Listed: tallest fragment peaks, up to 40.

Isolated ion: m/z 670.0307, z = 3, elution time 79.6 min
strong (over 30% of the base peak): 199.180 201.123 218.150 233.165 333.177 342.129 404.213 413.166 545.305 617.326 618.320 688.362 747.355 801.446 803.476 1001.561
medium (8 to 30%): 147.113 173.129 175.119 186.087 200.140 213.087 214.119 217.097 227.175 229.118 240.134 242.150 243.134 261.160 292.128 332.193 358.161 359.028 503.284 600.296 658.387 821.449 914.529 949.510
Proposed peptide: FIEN(+0.98)LEIFSLLANVADAK - 90%
Modified residues: deamidation on N4
Calculated monoisotopic mass: 2007.0565 Da
Precursor mass error: +6.9 ppm
Matched intensity: 59%
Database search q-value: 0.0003
Protein: O-acetylhomoserine/O-acetylserine sulfhydrylase (Cthe_1842, A3DGI4)
Position in protein: 358-375
Residues whose order the peaks leave open: F1-I2, E3-E6, I7-F8
Fragment assignments:
147.113: y1
186.087: internal AN
199.180: internal LL-CO
200.140: y2-H2O
201.123: y2-NH3
214.119: internal NV
218.150: y2
227.175: internal LL
229.118: internal N(+0.98)L
233.165: a2
243.134: internal IE
261.160: b2
333.177: y3
358.161: internal IEN(+0.98)
404.213: y4
503.284: y5
617.326: y6
688.362: y7
747.355: b6
801.446: y8
914.529: y9
1001.561: y10

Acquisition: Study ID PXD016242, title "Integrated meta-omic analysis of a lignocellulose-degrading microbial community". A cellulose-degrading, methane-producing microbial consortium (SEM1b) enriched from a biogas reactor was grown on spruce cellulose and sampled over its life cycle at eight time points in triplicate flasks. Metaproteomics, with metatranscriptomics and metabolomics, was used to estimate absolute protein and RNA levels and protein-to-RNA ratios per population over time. Sample conditions: organism: SEM1b microbial consortium (Ruminiclostridium thermocellum, Coprothermobacter proteolyticus, Methanothermobacter thermautotrophicus and others); material: cells from culture; medium: spruce cellulose medium; time: 23 h. For digestion, trypsin was used. Spectra from Q Exactive, fragmentation method HCD.